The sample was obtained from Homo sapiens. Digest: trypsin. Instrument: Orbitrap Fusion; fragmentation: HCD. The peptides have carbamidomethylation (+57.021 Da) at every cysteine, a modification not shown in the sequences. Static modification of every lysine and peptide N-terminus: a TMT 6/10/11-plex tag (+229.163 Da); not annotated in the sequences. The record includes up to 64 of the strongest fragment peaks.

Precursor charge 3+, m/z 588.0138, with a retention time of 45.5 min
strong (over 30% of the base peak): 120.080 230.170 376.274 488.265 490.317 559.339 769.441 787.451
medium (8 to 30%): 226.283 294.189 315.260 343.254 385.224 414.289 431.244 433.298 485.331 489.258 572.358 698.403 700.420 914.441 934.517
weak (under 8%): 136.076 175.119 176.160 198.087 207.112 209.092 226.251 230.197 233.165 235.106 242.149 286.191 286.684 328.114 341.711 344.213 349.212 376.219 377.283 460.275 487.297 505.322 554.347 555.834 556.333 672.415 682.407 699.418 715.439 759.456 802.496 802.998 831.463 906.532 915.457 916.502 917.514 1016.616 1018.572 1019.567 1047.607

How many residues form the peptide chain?
13 residues long.

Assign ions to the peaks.
376.274 → y1 +K
433.298 → y2 +G
490.317 → y3 +G
294.189 → y4++ +P
715.439 → y5 +Q
343.254 → b1 +I
414.289 → b2 +A
485.331 → b3 +A
572.358 → b4 +S
700.420 → b5 +Q
787.451 → b6 +S
934.517 → b7 +F
1047.607 → b8 +L
698.403 → y5-NH3
554.347 → b4-H2O
682.407 → b5-H2O
769.441 → b6-H2O
916.502 → b7-H2O
315.260 → a1
759.456 → a6
207.112 → int. SF-CO
235.106 → int. SF
242.149 → int. LQ
120.080 → imm. F
230.170 → cleaved tag

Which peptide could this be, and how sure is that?
IAASQSFLQPGGK - confident

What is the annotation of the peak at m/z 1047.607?
It is b8 at m/z 1047.607: the first 8 residues (IAASQSFL), charge 1+.

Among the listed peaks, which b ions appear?
b1, b2, b3, b4, b5, b6, b7 and b8.

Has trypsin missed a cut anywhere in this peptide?
Missed sites: 0.